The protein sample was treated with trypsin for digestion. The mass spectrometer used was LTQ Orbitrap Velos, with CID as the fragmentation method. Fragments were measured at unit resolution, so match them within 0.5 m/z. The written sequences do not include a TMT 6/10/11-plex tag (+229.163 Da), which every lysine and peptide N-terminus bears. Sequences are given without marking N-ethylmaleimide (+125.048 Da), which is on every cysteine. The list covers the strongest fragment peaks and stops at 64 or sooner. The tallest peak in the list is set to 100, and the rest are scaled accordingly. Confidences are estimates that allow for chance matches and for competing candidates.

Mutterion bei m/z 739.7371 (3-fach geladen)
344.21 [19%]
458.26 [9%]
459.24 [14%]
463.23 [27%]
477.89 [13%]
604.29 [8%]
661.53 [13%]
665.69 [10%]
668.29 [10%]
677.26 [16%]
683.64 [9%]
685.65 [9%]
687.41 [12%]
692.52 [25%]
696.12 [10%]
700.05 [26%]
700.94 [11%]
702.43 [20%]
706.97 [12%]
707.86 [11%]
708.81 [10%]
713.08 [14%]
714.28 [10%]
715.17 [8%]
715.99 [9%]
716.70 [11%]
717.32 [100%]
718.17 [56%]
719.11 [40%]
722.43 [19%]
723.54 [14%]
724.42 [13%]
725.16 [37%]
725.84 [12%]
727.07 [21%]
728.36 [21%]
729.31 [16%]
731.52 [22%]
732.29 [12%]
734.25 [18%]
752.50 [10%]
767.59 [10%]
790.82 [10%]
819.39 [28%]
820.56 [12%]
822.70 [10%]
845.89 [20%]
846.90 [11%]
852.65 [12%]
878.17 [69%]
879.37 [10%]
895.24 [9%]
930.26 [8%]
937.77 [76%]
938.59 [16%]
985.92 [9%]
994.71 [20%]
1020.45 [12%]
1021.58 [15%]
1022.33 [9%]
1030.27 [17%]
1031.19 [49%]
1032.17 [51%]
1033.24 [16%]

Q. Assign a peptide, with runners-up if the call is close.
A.
  NPSWGNMILRPGSDSK [0.99]

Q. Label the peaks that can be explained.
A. 344.21 (b1), 463.23 (y2), 700.05 (b10^2+), 722.43 (y5), 752.50 (y12^2+), 819.39 (y6), 878.17 (b14^2+), 937.77 (y15^2+)

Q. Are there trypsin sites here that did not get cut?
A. Missed cleavages: none.

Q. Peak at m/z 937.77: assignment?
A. The identity of the m/z 937.77 peak is y15^2+: the last 15 residues (PSWGNMILRPGSDSK), charge 2+.

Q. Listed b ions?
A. b1, b10 and b14.

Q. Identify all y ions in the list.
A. y2, y5, y6, y12 and y15.